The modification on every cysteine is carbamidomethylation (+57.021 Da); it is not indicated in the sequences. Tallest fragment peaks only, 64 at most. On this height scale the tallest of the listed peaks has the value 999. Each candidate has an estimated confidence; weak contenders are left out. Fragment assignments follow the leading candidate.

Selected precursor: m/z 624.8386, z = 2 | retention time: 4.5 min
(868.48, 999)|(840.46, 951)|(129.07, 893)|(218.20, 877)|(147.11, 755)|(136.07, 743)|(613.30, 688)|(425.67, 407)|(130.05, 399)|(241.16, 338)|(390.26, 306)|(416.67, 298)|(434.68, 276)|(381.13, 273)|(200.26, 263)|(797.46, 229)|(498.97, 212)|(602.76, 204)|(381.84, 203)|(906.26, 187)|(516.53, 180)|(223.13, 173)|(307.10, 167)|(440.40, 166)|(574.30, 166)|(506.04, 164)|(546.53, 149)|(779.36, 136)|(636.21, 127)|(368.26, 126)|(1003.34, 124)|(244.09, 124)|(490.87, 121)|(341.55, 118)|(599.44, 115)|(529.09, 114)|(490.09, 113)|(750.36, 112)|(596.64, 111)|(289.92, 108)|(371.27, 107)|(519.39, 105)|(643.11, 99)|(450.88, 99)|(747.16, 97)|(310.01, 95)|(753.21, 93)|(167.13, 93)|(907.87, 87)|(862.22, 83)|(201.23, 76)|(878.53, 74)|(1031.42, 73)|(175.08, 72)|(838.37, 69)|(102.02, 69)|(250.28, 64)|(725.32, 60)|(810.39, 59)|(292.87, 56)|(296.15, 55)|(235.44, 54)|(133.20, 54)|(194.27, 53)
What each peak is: y_1 +K 147.11, y_2 +A 218.20, y_3 +Y 381.13, y_6 +PSA 636.21, y_7 +N 750.36, y_8 +Q 878.53, y_10++ +RI 574.30, b_3 +TRI 371.27, b_5 +QN 613.30, b_7 +PS 797.46, b_8 +A 868.48, b_9 +Y 1031.42, y_1-H2O 129.07, b_2-NH3 241.16, b_7-H2O 779.36, imm(Y) 136.07
Putative IDs:
- TRIQNPSAYAK [99%]
PTMs: none; Elemental formula: C54H89N17O17; Mass error: +0.3 ppm; Matched intensity: 47%; Observed mass: 1247.663 Da

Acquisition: Proteolysis was carried out with trypsin. Spectra from Orbitrap Fusion Lumos. Fragments were measured at unit resolution, so match them within 0.5 m/z.